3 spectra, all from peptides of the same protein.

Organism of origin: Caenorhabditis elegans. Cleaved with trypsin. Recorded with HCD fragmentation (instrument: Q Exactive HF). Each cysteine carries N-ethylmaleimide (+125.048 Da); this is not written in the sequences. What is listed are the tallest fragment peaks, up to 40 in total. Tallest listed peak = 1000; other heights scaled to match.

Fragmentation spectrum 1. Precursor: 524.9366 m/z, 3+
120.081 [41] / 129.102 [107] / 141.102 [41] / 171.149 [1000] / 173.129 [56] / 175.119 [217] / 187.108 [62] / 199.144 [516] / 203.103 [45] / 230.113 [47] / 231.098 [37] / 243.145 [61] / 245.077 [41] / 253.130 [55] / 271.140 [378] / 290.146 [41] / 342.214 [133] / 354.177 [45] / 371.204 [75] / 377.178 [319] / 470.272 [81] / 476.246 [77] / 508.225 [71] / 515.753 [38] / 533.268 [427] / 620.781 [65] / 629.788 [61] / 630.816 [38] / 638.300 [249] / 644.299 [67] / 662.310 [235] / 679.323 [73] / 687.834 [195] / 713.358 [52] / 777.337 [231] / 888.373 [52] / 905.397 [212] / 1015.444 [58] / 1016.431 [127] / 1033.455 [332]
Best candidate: VVVK[+114.0429]QQDEGVSDR
Estimated confidence: high, 99%
Other contenders: none
Annotated peaks: a2 = 171.149, b2 = 199.144, y5 = 533.268, y9 = 1033.455, y3 = 377.178, y10^2+ = 638.300, y6 = 662.310, y7 = 777.337, y1 = 175.119, y8 = 905.397, y11^2+ = 687.834, internal VK[+114.0429] = 342.214, y9-NH3 = 1016.431, internal VK[+114.0429]Q = 470.272, y4 = 476.246, internal K[+114.0429]Q = 371.204, y11-NH3^2+ = 679.323, y9-H2O^2+ = 508.225, y6-H2O = 644.299, internal VS = 187.108, y10-NH3^2+ = 629.788, y9-H2O = 1015.444, y8-NH3 = 888.373, y4-NH3^2+ = 230.113, internal DE = 245.077, y2 = 290.146

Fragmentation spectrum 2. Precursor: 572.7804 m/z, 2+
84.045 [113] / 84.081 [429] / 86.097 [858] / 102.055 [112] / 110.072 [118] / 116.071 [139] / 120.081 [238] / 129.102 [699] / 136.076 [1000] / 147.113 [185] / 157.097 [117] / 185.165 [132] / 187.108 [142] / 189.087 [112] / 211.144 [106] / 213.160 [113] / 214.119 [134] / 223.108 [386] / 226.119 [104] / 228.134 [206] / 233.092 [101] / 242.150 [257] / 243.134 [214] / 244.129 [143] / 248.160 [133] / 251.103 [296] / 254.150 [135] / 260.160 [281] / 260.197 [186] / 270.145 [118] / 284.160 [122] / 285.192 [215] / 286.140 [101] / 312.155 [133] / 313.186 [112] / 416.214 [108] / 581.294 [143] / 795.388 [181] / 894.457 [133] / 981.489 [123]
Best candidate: YSVDVAFDKT
Estimated confidence: high, 99%
Other contenders: none
Annotated peaks: imm(Y) = 136.076, imm(K-NH3) = 84.081, a2 = 223.108, b2 = 251.103, imm(F) = 120.081, y7 = 795.388, y5 = 581.294, y8 = 894.457, y2 = 248.160, y9 = 981.489, y1-H2O = 102.055, b2-H2O = 233.092, internal DVA = 286.140

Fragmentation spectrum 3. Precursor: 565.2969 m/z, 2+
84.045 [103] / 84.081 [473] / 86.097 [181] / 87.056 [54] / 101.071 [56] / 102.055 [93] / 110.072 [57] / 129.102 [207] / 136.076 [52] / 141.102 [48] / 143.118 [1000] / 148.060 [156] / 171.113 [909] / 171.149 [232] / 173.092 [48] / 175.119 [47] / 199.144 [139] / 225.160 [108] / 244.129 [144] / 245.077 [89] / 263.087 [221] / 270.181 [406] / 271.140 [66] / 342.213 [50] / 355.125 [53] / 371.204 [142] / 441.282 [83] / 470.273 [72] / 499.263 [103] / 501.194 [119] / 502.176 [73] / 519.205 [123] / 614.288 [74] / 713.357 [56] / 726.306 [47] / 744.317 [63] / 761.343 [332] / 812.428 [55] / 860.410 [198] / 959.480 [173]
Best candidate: AVVVK[+114.0429]QQDE
Estimated confidence: high, 99%
Other contenders: none
Annotated peaks: a2 = 143.118, b2 = 171.113, b3 = 270.181, y5 = 761.343, internal VV-CO = 171.149, y2 = 263.087, y6 = 860.410, y7 = 959.480, y1 = 148.060, internal K[+114.0429]Q = 371.204, internal VV = 199.144, y4 = 519.205, y4-H2O = 501.194, imm(E-H2O) = 84.045, internal K[+114.0429]QQ = 499.263, imm(E) = 102.055, y2-H2O = 245.077, internal VVK[+114.0429] = 441.282, internal K[+114.0429]QQD = 614.288, y4-NH3 = 502.176, internal VK[+114.0429]Q = 470.273, y5-NH3 = 744.317, imm(Q) = 101.071, internal VK[+114.0429] = 342.213

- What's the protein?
  Large ribosomal subunit protein eL27 (rpl-27, P91914).

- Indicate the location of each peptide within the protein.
  AVVVKQQDE (23-31), VVVKQQDEGVSDR (24-36), YSVDVAFDKT (85-94).

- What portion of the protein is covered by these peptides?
  Residues covered: 24; residues in the protein: 136; coverage: 18%.